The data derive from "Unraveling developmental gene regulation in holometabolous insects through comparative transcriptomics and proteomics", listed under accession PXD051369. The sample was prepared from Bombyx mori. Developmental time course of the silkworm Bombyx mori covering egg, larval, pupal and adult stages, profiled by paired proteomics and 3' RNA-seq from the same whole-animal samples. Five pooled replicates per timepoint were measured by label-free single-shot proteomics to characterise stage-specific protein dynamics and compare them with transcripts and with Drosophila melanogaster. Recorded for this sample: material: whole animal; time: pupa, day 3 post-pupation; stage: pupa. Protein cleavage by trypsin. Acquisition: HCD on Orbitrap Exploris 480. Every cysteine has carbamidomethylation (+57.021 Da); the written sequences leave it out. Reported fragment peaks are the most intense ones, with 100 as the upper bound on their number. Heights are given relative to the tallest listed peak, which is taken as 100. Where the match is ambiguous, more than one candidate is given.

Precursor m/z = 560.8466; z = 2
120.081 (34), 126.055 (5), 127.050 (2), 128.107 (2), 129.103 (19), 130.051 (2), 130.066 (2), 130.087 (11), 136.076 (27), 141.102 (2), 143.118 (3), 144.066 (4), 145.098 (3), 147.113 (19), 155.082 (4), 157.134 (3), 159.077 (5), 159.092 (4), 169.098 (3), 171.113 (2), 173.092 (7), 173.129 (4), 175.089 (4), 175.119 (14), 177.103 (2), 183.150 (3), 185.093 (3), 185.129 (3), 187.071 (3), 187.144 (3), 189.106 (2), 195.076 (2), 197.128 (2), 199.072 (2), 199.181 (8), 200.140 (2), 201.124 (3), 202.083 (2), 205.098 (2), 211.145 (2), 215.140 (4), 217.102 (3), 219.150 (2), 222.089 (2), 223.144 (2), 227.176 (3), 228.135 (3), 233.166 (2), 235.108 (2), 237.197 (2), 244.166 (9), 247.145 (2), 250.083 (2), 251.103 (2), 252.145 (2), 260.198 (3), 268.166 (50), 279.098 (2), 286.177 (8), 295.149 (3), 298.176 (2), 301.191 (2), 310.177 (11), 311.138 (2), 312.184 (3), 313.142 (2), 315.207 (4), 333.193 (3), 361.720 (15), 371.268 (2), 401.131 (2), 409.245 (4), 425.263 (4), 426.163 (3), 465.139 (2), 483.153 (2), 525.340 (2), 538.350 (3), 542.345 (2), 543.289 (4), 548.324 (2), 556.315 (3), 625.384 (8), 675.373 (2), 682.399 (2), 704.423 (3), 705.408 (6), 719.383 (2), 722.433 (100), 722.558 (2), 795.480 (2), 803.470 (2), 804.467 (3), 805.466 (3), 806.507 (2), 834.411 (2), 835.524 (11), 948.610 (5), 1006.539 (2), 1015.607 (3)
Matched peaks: y1 +R = 175.119, y3 +IH = 425.263, y4 +I = 538.350, y5 +S = 625.384, y6 +P = 722.433, y6 2+ = 361.720, y7 +L = 835.524, y8 +L = 948.610, b2 +AT = 173.092, b3 +L = 286.177, y2-NH3 = 295.149, y6-H2O = 704.423, y6-NH3 = 705.408, b2-H2O = 155.082, b3-H2O = 268.166, a2 = 145.098, internal-SI-CO = 173.129, internal-LP-CO = 183.150, internal-PS = 185.093, internal-TL-CO = 187.144, internal-TL-H2O = 197.128, internal-LL-CO = 199.181, internal-SI = 201.124, internal-LP = 211.145, internal-TL = 215.140, internal-LL = 227.176, internal-LPS = 298.176, internal-PSIIH = 548.324
Peptide matches:
1. ATLLPSIIHR (0.99)
Elemental formula: C51H89N15O13; Protein: DICER-2 (Dicer-2, D7UT11); Residues: 1009-1018; Measured neutral mass: 1119.679 Da; Order taken from the database: A1-T2, I8-H9